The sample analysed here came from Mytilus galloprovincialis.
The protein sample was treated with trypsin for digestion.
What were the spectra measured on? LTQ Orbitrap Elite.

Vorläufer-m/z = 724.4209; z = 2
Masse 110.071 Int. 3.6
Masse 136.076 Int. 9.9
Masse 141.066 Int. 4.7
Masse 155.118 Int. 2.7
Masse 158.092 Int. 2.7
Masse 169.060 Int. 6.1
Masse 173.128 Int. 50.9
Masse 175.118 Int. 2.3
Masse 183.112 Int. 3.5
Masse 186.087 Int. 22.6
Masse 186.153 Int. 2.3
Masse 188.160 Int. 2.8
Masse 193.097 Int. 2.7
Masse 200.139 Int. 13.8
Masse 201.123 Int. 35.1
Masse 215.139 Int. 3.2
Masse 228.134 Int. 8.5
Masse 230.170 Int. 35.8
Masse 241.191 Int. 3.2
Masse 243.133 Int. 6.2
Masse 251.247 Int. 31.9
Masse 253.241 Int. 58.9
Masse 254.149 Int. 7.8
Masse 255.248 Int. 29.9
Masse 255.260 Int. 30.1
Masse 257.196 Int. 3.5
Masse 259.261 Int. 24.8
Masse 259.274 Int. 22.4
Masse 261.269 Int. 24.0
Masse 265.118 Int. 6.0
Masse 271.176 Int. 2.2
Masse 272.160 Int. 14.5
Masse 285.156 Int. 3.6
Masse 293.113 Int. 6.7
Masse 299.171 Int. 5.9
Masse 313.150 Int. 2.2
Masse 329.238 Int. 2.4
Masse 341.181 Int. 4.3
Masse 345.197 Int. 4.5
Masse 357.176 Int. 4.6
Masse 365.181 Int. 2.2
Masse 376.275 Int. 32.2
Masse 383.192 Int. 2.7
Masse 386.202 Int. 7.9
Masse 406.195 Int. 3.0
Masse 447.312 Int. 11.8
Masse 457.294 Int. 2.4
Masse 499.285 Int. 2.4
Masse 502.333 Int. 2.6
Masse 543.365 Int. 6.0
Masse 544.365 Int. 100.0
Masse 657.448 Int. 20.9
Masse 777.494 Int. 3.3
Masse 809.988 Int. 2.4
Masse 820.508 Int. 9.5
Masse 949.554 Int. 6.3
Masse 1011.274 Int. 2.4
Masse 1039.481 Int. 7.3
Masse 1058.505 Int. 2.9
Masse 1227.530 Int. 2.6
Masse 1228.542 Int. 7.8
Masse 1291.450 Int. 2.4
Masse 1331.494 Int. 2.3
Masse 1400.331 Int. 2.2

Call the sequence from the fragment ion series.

The neutral mass is 1446.827 Da for the 2+ precursor at m/z 724.4209.

Reading the y ions from the C-terminus, with water plus a proton (19.018) as the start:
y1 376.275: +357.257 = K(+229.16)
y2 447.312: +71.037 = A
y3 544.365: +97.053 = P
y4 657.448: +113.083 = L/I
y5 820.508: +163.060 = Y
y6 949.554: +129.046 = E
Subtracting the last y ion from MH+: 498.28 = unidentified residues

b ions in order from the N-terminus, measured from a proton (1.007):
b2 201.123: +200.116 = a gap that could be L/I + S, or T + V
b3 272.160: +71.037 = A
b4 386.202: +114.042 = N
b5 499.285: +113.083 = L/I

Reading, N- to C-terminus: <gap 200.116>ANLEYLPAK(+229.16) (unresolved stretches are given as masses). L is written for L/I.

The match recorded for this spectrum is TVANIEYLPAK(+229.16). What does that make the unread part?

TV accounts for the 200.116 gap (calc. 200.116).
Its calculated mass is 1446.829 Da, and the precursor gives 1446.827.

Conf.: 99%
Peak labels:
544.365,y3
173.128,a2
230.170,intact tag
201.123,b2
376.275,y1
186.087,internal AN
657.448,y4
272.160,b3
200.139,internal NI-CO
447.312,y2
136.076,imm. Y
820.508,y5
228.134,internal NI
386.202,b4
254.149,b3-H2O
293.113,internal EY
949.554,y6
243.133,internal IE
265.118,internal EY-CO
299.171,internal ANI
357.176,internal NIE
285.156,internal VAN
183.112,b2-H2O
215.139,internal IE-CO
406.195,internal IEY
158.092,internal AN-CO
499.285,b5